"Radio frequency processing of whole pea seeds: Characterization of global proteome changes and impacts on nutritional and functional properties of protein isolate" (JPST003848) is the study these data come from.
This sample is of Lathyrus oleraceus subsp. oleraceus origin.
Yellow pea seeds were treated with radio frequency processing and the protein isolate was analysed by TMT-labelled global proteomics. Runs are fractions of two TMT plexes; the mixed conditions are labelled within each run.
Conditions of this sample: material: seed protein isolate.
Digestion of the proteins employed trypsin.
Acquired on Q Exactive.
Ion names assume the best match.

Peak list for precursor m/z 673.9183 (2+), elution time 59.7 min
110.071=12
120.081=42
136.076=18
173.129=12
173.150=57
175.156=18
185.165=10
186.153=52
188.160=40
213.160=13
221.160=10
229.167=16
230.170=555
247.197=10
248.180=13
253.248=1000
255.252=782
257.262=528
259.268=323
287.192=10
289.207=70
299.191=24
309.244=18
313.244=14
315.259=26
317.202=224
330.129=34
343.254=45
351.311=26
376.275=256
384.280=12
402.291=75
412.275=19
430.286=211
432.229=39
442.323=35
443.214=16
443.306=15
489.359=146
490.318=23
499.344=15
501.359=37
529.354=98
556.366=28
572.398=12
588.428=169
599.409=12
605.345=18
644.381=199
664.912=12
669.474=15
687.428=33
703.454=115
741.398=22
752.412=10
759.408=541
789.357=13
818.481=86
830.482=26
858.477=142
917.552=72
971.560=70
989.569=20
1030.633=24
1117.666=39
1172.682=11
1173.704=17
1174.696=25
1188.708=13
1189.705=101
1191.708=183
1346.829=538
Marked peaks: 376.275 (y1+ +K[TMT6plex]) | 489.359 (y2+ +L) | 588.428 (y3+ +V) | 703.454 (y4+ +D) | 818.481 (y5+ +D) | 917.552 (y6+ +V) | 1030.633 (y7+ +L) | 317.202 (b1+ +[TMT6plex]-S) | 430.286 (b2+ +L) | 529.354 (b3+ +V) | 644.381 (b4+ +D) | 759.408 (b5+ +D) | 858.477 (b6+ +V) | 971.560 (b7+ +L) | 412.275 (b2-H2O+) | 741.398 (b5-H2O+) | 289.207 (a1+) | 402.291 (a2+) | 501.359 (a3+) | 830.482 (a6+) | 664.912 (precursor-H2O++) | 1346.829 (precursor+) | 330.129 (int. VDD) | 443.214 (int. LVDD) | 230.170 (tag ion)
Peptide call: [TMT6plex]-SLVDDVLK[TMT6plex] - 98%
Intensity explained: 50%
Order not fixed by the main ion series: none